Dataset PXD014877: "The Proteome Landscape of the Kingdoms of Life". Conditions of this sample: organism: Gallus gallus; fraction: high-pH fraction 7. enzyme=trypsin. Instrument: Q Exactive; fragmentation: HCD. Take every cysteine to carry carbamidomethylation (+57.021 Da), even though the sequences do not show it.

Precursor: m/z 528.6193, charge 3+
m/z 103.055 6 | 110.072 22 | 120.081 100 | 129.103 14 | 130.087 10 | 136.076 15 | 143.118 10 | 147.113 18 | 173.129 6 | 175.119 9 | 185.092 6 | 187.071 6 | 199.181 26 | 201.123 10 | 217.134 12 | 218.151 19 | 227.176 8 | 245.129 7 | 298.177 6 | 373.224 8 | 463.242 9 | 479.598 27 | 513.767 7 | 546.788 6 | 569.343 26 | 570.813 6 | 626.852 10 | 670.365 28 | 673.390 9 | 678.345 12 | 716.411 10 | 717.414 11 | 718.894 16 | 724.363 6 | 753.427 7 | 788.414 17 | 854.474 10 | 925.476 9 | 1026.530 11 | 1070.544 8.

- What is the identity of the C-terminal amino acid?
  It is lysine (K).

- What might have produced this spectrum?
  FPSLLTHN[+0.9840]ENLVAK
Certainty: probable
Next best: none

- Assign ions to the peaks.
  110.072 is imm. H, 120.081 is imm. F, 129.103 is y1-H2O, 130.087 is y1-NH3, 147.113 is y1, 185.092 is internal PS, 199.181 is internal LL-CO, 201.123 is y2-NH3, 217.134 is a2, 218.151 is y2, 227.176 is internal LL, 245.129 is b2, 298.177 is internal PSL, 463.242 is y8 2+, 479.598 is y13 3+, 513.767 is y9 2+, 626.852 is y11 2+, 670.365 is y12 2+, 673.390 is y6, 718.894 is y13 2+, 788.414 is y7, 925.476 is y8, 1026.530 is y9